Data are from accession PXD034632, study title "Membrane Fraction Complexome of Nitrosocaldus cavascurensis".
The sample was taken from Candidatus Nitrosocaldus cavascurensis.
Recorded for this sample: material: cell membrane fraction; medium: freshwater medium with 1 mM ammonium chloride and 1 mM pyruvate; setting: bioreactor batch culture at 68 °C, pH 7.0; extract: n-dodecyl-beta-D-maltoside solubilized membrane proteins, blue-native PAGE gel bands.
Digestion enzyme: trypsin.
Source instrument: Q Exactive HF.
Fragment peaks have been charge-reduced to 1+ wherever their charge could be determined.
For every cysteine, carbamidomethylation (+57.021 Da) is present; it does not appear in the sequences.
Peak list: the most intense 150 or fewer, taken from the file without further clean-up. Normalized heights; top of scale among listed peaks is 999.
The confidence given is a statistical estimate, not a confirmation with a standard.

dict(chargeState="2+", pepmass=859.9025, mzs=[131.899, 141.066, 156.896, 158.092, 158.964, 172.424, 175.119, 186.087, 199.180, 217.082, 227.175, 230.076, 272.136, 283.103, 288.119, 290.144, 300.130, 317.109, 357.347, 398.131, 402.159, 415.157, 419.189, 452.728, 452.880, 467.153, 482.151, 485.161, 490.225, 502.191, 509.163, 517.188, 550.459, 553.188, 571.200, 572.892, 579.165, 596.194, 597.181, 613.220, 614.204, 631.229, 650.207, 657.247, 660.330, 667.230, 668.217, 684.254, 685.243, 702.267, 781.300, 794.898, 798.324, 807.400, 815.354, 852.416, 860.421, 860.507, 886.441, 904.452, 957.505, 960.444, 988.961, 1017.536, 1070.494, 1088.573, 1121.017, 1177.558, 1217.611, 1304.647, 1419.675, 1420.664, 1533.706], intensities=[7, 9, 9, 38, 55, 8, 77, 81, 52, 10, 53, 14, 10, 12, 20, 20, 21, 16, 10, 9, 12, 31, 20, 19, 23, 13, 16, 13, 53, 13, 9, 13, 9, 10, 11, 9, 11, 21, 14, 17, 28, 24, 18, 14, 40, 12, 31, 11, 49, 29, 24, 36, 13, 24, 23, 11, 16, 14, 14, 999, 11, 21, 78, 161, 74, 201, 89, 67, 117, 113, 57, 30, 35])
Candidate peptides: {"NANDSEALPFGLAEDR": "99%"}
Formula: C72H111N21O28
Protein match: Putative Copper resistance D domain protein (NCAV_1576, A0A2K5ASY5)
Species: Candidatus Nitrosocaldus
Neutral mass: 1717.790 Da
Explained peaks: 158.092 = a2; 175.119 = y1; 186.087 = b2; 217.082 = int(SE); 230.076 = int(ND); 272.136 = a3; 283.103 = b3-NH3; 288.119 = int(SEA); 290.144 = y2; 300.130 = b3; 317.109 = int(NDS); 398.131 = b4-NH3; 402.159 = y3-NH3; 415.157 = b4; 419.189 = y3; 452.728 = y8^2; 485.161 = b5-NH3; 490.225 = y4; 502.191 = b5; 613.220 = b6-H2O; 614.204 = b6-NH3; 631.229 = b6; 660.330 = y6; 684.254 = b7-H2O; 685.243 = b7-NH3; 702.267 = b7; 798.324 = b8-NH3; 807.400 = y7; 815.354 = b8; 886.441 = y8-H2O; 904.452 = y8; 1017.536 = y9; 1088.573 = y10; 1217.611 = y11; 1304.647 = y12; 1419.675 = y13; 1533.706 = y14